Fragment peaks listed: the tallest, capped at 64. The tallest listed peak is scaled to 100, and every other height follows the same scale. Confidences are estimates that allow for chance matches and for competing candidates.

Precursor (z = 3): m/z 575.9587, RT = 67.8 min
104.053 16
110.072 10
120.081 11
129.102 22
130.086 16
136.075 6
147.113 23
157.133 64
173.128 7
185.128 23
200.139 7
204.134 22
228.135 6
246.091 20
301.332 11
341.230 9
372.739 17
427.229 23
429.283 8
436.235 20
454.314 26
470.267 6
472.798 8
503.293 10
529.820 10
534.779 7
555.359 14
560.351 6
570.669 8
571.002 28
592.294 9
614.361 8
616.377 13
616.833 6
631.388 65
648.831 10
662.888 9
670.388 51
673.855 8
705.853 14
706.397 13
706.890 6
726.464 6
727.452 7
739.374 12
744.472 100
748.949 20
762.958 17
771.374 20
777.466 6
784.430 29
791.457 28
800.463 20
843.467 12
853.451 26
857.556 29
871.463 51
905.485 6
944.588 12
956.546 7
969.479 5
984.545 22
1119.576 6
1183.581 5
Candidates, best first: {"AIMNLDVEQYRM[+15.9949]VK": "near certain, 99%"}
Calculated mass: 1724.8590 Da
Precursor mass error: -2.7 ppm
Matched intensity: 25%
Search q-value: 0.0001
From protein: Glycerol-3-phosphate dehydrogenase, mitochondrial (Gpd2, Q64521)
Measured neutral mass: 1724.854 Da
Marked peaks:
157.133: a2
147.113: y1
185.128: b2
129.102: y1-H2O
771.374: y12++
104.053: immonium M
130.086: y1-NH3
705.853: y11++
739.374: b7-H2O
648.831: y10++
592.294: y9++
673.855: y11-CH4SO++
534.779: y8++
136.075: immonium Y
905.485: y7-CH4SO
1119.576: y9-CH4SO
616.833: y10-CH4SO++
1183.581: y9
969.479: y7
Further peaks fit a co-eluting peptide: RIALTDNSLIARSLGK, charge 3, m/z 576.68; its peaks: y2 204.134, b3 341.230, b4 454.314, b5 555.359, y5 560.351, y6 631.388, b6 670.388, y7 744.472, b7 784.430, y8 857.556, b8 871.463, y9 944.588, b9 984.545

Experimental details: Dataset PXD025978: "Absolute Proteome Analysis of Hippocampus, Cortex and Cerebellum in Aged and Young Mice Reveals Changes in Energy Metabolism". Taxonomy: Mus musculus. Conditions of this sample: strain: C57BL/10J; extract: SDS lysate, MED FASP LysC and trypsin digest. Protein digestion was performed with trypsin. Note that the data were acquired on Q Exactive HF with HCD fragmentation.